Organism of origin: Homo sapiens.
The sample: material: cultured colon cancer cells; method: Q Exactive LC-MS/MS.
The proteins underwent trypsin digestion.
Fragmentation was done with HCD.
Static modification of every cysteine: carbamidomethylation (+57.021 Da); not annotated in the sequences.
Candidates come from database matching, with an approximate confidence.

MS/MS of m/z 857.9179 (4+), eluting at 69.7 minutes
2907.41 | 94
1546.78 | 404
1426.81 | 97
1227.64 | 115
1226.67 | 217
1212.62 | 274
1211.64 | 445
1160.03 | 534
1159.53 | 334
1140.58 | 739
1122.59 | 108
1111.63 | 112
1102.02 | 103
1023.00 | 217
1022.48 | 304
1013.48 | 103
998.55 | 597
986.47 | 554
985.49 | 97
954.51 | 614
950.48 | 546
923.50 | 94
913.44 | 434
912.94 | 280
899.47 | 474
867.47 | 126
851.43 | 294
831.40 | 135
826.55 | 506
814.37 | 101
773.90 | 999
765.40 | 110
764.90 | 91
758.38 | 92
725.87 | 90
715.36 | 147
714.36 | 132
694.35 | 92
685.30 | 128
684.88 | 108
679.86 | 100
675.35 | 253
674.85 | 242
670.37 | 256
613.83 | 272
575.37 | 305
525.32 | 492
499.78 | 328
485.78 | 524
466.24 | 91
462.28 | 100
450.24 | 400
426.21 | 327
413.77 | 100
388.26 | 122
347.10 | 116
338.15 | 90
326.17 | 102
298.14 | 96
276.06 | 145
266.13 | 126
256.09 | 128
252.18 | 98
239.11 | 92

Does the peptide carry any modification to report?
The answer is no.

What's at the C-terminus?
Lysine, K.

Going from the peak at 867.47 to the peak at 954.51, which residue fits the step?
gap=87.04; residue=serine (S); residue mass=87.03

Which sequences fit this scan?
LKYQHTGAVLDCAFYDPTHAWSGGLDHQLK (near certain)

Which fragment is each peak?
388.26 y3, 525.32 y4, 867.47 y8, 954.51 y9, 1140.58 y10, 1211.64 y11, 674.85 y12 2+, 1546.78 y14, 773.90 y14 2+, 831.40 y15 2+, 912.94 y16 2+, 986.47 y17 2+, 1102.02 y19 2+, 1159.53 y20 2+, 670.37 b5, 899.47 b8, 450.24 b8 2+, 998.55 b9, 499.78 b9 2+, 1111.63 b10, 1226.67 b11, 613.83 b11 2+, 1122.59 y10-H2O, 1013.48 y18-NH3 2+, 239.11 internal HT, 266.13 internal QH, 276.06 internal DC, 347.10 internal DCA, 675.35 y12 2+ iso1, 913.44 y16 2+ iso1, 1160.03 y20 2+ iso1

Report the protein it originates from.
Mitotic checkpoint protein BUB3 (BUB3, O43684), residues 51 to 80.